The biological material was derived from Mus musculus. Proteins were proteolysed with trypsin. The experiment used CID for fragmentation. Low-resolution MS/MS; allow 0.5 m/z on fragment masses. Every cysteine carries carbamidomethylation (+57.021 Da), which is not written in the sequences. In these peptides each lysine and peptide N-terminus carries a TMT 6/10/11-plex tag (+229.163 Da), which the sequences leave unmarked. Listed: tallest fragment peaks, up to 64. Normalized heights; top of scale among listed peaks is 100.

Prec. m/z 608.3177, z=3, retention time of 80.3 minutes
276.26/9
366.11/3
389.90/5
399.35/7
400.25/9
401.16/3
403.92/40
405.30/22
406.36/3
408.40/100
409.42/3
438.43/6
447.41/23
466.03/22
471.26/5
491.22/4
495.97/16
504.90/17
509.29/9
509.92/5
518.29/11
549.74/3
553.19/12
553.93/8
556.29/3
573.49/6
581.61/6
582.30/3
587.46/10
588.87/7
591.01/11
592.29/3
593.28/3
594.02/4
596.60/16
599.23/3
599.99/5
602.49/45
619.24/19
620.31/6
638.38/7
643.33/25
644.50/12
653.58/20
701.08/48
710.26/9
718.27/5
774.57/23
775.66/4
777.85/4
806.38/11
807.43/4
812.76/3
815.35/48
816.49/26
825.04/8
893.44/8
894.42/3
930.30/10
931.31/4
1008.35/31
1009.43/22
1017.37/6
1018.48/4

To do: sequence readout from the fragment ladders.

The 3+ precursor ion, m/z 608.3177, has neutral mass 1821.931 Da.

Start at 19.018 (water plus a proton) and follow the y series from the C-terminus:
y2 276.26: +257.24 = a gap, perhaps A + W, or C(+57.02) + P, or E + Q, or R + T
y3 405.30: +129.04 = E
y4 518.29: +112.99 = L/I
y5 619.24: +100.95 = T
y6 718.27: +99.03 = V
y7 815.35: +97.08 = P
y8 930.30: +114.95 = D
y9 1017.37: +87.07 = S
Final y -> MH+: 805.57 = unidentified residues

With a proton (1.007) as the starting point, the b ladder from the N-terminus reads:
b2 400.25: +399.24 = a gap, perhaps A + V, or G + L/I, after taking off the terminal +229.16
b3 471.26: +71.01 = A
b5 643.33: +172.07 = a gap, perhaps A + T, or D + G
b6 806.38: +163.05 = Y
b7 893.44: +87.06 = S
b8 1008.35: +114.91 = D

Reading, N- to C-terminus: {399.24}A{172.07}YSDPVTLE{257.24} (unresolved stretches are given as masses). L stands for leucine or isoleucine, which have the same mass.

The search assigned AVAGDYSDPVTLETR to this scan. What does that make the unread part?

The gap of 399.24 is [TMT6plex]-AV, calculated 399.268.
The gap of 172.07 is GD, calculated 172.048.
The gap of 257.24 is TR, calculated 257.149.
Peptide mass: 1821.931 Da (calculated).

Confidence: 0.99
Ion assignments: y(2) 276.26; b(2) 400.25; b(2) isotope 401.16; b(6)++ 403.92; y(3) 405.30; y(3) isotope 406.36; y(7)++ 408.40; b(7)++ 447.41; y(8)++ 466.03; b(3) 471.26; b(8)-H2O++ 495.97; b(8)++ 504.90; y(9)++ 509.29; y(4) 518.29; b(9)++ 553.19; y(10)++ 591.01; precursor-H2O+++ 602.49; y(5) 619.24; y(5) isotope 620.31; b(5) 643.33; b(5) isotope 644.50; b(11)++ 653.58; b(12)-H2O++ 701.08; b(12)++ 710.26; y(6) 718.27; b(13)++ 774.57; b(6) 806.38; b(6) isotope 807.43; y(7) 815.35; y(7) isotope 816.49; b(14)++ 825.04; b(7) 893.44; b(7) isotope 894.42; y(8) 930.30; y(8) isotope 931.31; b(8) 1008.35; b(8) isotope 1009.43; y(9) 1017.37; y(9) isotope 1018.48